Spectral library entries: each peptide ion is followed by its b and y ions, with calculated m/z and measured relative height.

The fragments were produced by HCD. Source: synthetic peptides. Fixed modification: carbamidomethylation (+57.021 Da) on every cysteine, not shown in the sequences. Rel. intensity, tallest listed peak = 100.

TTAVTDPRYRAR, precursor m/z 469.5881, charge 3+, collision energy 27
409.741:100 (y6 2+)
602.831:68 (y10 2+)
567.312:16 (y9 2+)
653.355:13 (y11 2+)
203.103:9 (b2)
517.778:7 (y8 2+)
274.140:4 (b3)
589.283:3 (b6)
373.208:2 (b4)
467.254:1 (y7 2+)
581.304:1 (b10 2+)

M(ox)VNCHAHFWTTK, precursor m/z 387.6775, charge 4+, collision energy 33
147.113:100 (y1)
349.208:72 (y3)
248.160:56 (y2)
535.287:44 (y4)
682.356:19 (y5)
365.144:17 (b6 2+)
701.295:17 (b11 2+)
729.281:15 (b6)
514.259:14 (y8 2+)
521.185:10 (b4)
410.211:8 (y6 2+)
341.682:7 (y5 2+)
651.296:7 (y10 2+)
819.415:7 (y6)
890.452:6 (y7)
175.108:6 (y3 2+)
445.730:5 (y7 2+)
396.519:3 (y9 3+)
434.533:2 (y10 3+)
433.673:2 (b7 2+)

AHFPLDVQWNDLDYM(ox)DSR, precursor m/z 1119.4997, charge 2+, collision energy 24
356.172:100 (b3)
1015.452:72 (y16 2+)
1882.828:54 (y15)
209.103:41 (b2)
941.917:36 (y15 2+)
262.151:21 (y2)
687.277:20 (y5)
681.336:18 (b6)
1330.537:17 (y10)
780.404:17 (b7)
1458.595:15 (y11)
908.462:13 (b8)
1323.612:12 (b11)
1551.723:12 (b13)
1557.664:12 (y12)
915.388:11 (y7)
1144.458:10 (y9)
1976.848:6 (b16)
566.309:5 (b5)
1672.691:5 (y13)
1436.696:5 (b12)
1094.542:5 (b9)
1030.415:4 (y8)
802.304:4 (y6)
1208.585:4 (b10)
1785.775:4 (y14)
175.119:3 (y1)
1083.981:3 (y17 2+)
377.178:3 (y3)

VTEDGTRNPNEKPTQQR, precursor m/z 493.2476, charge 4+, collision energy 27
624.305:100 (y16 3+)
590.622:75 (y15 3+)
629.337:25 (y5)
547.608:16 (y14 3+)
509.266:10 (y13 3+)
201.123:8 (b2)
820.909:5 (y14 2+)
315.172:5 (y5 2+)
549.289:2 (y9 2+)
379.219:2 (y6 2+)
763.395:2 (y13 2+)
757.432:1 (y6)
366.528:1 (y9 3+)
532.284:1 (y4)
886.474:1 (y7)
606.310:1 (y10 2+)
443.741:1 (y7 2+)
873.406:1 (b8)
431.236:1 (y3)
490.259:1 (y12 3+)
175.119:1 (y1)
445.193:1 (b4)
303.178:1 (y2)
734.884:1 (y12 2+)
500.762:1 (y8 2+)
480.236:1 (b13 3+)
456.576:1 (y11 3+)

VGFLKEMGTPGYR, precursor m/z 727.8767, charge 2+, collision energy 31
910.409:100 (y8)
304.166:69 (b3)
781.366:59 (y7)
650.326:56 (y6)
1038.504:54 (y9)
492.257:36 (y4)
519.755:26 (y9 2+)
678.342:21 (y12 2+)
674.387:18 (b6)
576.298:17 (y10 2+)
175.119:14 (y1)
417.250:12 (b4)
649.832:12 (y11 2+)
1151.588:10 (y10)
593.304:9 (y5)
805.428:9 (b7)
963.497:8 (b9)
545.345:5 (b5)
157.097:3 (b2)
862.449:3 (b8)
1355.678:1 (y12)
395.204:1 (y3)

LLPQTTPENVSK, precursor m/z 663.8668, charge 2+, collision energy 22
550.783:100 (y10 2+)
1100.558:3 (y10)
227.175:2 (b2)
875.447:2 (y8)
673.352:2 (y6)
607.325:1 (y11 2+)
774.399:1 (y7)
654.382:1 (b6)
234.145:1 (y2)
553.334:1 (b5)
1003.505:1 (y9)
452.287:1 (b4)
502.256:1 (y9 2+)
147.113:1 (y1)
1093.589:1 (b10)
324.228:1 (b3)
447.256:1 (y4)
333.213:1 (y3)
1180.621:1 (b11)
576.299:1 (y5)

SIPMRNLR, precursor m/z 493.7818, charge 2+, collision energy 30
393.724:100 (y6 2+)
175.119:36 (y1)
786.440:30 (y6)
201.123:18 (b2)
812.445:11 (b7)
699.361:7 (b6)
450.266:5 (y7 2+)
402.246:5 (y3)
585.318:2 (b5)
288.203:2 (y2)
689.388:2 (y5)

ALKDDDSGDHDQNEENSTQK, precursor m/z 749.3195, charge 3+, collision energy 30
909.854:100 (y16 2+)
585.239:37 (b11 2+)
665.287:30 (y11 2+)
527.725:29 (b10 2+)
794.827:25 (y14 2+)
949.422:23 (y8)
852.341:22 (y15 2+)
835.332:22 (b15 2+)
917.385:18 (b9)
770.811:17 (b14 2+)
658.304:17 (b6)
1192.508:17 (y10)
275.171:14 (y2)
1169.471:13 (b11)
892.354:13 (b16 2+)
147.113:10 (y1)

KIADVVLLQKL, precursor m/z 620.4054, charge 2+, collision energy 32
260.197:100 (y2)
998.624:100 (y9)
739.471:76 (b7)
852.555:65 (b8)
980.614:61 (b9)
626.387:52 (b6)
370.239:33 (b7 2+)
1111.708:31 (y10)
614.424:30 (y5)
501.340:29 (y4)
242.186:27 (b2)
527.319:25 (b5)
713.492:25 (y6)
388.255:22 (y3)
428.250:21 (b4)
927.587:20 (y8)
812.560:18 (y7)
313.223:9 (b3)
554.858:4 (b10 2+)
426.781:3 (b8 2+)
132.102:2 (y1)

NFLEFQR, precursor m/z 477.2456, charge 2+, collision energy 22
692.373:100 (y5)
579.289:60 (y4)
262.119:50 (b2)
375.203:24 (b3)
450.246:24 (y3)
420.224:11 (y6 2+)
175.119:5 (y1)
303.178:5 (y2)
346.690:3 (y5 2+)
504.245:3 (b4)
839.441:2 (y6)
651.314:1 (b5)
779.372:1 (b6)
290.148:1 (y4 2+)

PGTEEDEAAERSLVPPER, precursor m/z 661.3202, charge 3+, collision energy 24
942.950:100 (y17 2+)
799.394:69 (y14 2+)
914.440:55 (y16 2+)
734.873:55 (y13 2+)
677.360:46 (y12 2+)
863.916:44 (y15 2+)
498.267:38 (y4)
155.081:32 (b2)
742.847:30 (b14 2+)
256.129:27 (b3)
175.119:27 (y1)
612.838:22 (y11 2+)
385.172:21 (b4)
597.336:16 (y5)
693.313:13 (b13 2+)
477.280:9 (y8 2+)
514.214:7 (b5)

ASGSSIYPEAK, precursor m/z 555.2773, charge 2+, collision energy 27
607.309:100 (y5)
951.478:85 (y9)
444.245:83 (y4)
807.425:67 (y7)
720.393:44 (y6)
159.076:39 (b2)
894.457:25 (y8)
303.130:18 (b4)
218.150:17 (y2)
519.759:12 (y10 2+)
1038.510:10 (y10)
503.246:9 (b6)
390.162:7 (b5)
666.309:6 (b7)
404.216:5 (y7 2+)
147.113:5 (y1)
447.732:4 (y8 2+)
347.193:4 (y3)
476.243:3 (y9 2+)
216.098:2 (b3)
892.405:2 (b9)
963.442:2 (b10)
304.158:1 (y5 2+)
360.700:1 (y6 2+)
763.362:1 (b8)

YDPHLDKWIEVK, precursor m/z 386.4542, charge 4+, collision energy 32
147.113:100 (y1)
246.181:86 (y2)
488.308:63 (y4)
375.224:47 (y3)
674.387:41 (y5)
584.330:28 (y9 2+)
389.889:26 (y9 3+)
279.098:25 (b2)
422.240:19 (y10 3+)
515.800:12 (y8 2+)
802.482:9 (y6)
917.509:8 (y7)
268.166:7 (y6 3+)
401.745:6 (y6 2+)
337.697:5 (y5 2+)
459.258:4 (y7 2+)

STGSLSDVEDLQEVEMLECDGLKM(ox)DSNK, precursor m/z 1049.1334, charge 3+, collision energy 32
189.087:100 (b2)
333.140:87 (b4)
908.451:81 (y8)
348.188:66 (y3)
610.250:52 (y5)
1312.551:47 (y11)
738.345:46 (y6)
246.108:44 (b3)
1183.508:40 (y10)
1350.588:34 (y23 2+)
1425.635:32 (y12)
1135.503:31 (y19 2+)
1685.718:31 (y14)
463.215:29 (y4)
1556.675:29 (y13)
1200.024:28 (y20 2+)
1249.558:28 (y21 2+)
648.284:27 (b7)
446.225:27 (b5)
843.363:25 (y14 2+)
261.156:24 (y2)
892.897:24 (y15 2+)
1077.989:22 (y18 2+)
1023.478:22 (y9)
147.113:20 (y1)
1307.072:19 (y22 2+)
957.418:18 (y16 2+)
1021.447:18 (y17 2+)
713.321:16 (y12 2+)
747.352:15 (b8)
592.258:14 (y10 2+)
1720.758:13 (b16)
778.841:11 (y13 2+)
1784.786:10 (y15)
1342.093:8 (b24 2+)
851.429:7 (y7)
454.729:6 (y8 2+)
533.257:5 (b6)